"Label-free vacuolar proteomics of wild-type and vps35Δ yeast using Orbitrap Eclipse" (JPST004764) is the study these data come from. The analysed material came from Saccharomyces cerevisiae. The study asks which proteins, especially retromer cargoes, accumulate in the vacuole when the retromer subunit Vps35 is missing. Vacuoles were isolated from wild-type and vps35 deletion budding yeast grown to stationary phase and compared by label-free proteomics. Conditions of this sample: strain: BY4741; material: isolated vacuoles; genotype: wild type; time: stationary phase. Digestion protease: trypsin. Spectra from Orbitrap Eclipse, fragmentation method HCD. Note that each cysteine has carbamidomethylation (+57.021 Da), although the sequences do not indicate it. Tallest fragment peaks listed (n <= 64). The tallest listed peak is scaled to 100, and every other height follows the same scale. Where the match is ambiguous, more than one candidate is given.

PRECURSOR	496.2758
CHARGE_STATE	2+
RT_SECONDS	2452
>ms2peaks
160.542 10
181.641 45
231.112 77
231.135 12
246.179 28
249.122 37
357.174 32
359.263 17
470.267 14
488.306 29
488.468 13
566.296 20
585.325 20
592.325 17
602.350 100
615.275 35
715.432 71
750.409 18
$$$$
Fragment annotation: y2 +VK = 246.18, y3 +L = 359.26, y4 +E = 488.31, y5 +N = 602.35, y6 +L = 715.43, y5-NH3 = 585.33, b5-H2O = 615.28, a2 = 249.12, internal LNE = 357.17
Shortlist:
  EFLNELVK | 0.99
Mods: none; Bonds covered: 5 of 7; Source protein: ADP-ribosylation factor-binding protein GGA2 (GGA2, P38817); Protein positions: 106-113